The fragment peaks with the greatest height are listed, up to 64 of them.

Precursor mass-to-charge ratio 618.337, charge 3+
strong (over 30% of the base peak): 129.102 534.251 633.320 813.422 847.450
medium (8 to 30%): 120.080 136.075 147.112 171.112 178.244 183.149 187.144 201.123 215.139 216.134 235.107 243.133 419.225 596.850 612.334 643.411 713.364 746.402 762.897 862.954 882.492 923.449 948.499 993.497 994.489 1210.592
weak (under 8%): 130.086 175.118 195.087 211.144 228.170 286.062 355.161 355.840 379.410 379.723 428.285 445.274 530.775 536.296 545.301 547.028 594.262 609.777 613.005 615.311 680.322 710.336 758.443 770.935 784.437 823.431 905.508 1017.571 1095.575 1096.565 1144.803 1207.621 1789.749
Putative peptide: KVTVSKDFTTIVDGAGSK [low]; or KVTVSKDFTTLVDGAGSK [low]
Neutral mass: 1851.989 Da
Matched peaks, assuming the first: imm F at 120.08, y1-18 at 129.10, y1-17 at 130.09, y1 at 147.11, int TI-28 at 187.14, int VT at 201.12, b2-17 at 211.14, int TI at 215.14, y2-18 at 216.13, b2 at 228.17, b7^2 at 379.72, y5 at 419.23, b4 at 428.29, y6 at 534.25, b10-18^2 at 545.30, precursor-18^3 at 612.33, y7-18 at 615.31, y7 at 633.32, b6 at 643.41, y14^2 at 713.36, y8 at 746.40, b7 at 758.44, y15^2 at 762.90, y16^2 at 813.42, y9 at 847.45, y17^2 at 862.95, b8 at 905.51, y10 at 948.50, y11 at 1095.58, y12 at 1210.59

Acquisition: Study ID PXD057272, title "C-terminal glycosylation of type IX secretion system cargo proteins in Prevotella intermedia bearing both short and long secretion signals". Organism: Prevotella intermedia ATCC 25611 = DSM 20706. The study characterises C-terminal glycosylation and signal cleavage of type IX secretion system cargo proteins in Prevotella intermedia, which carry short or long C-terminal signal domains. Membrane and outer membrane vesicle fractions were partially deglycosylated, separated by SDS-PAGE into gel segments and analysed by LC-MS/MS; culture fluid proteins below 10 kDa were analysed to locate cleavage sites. The proteins had been digested by trypsin. Which instrument and fragmentation? Orbitrap Fusion Lumos and HCD.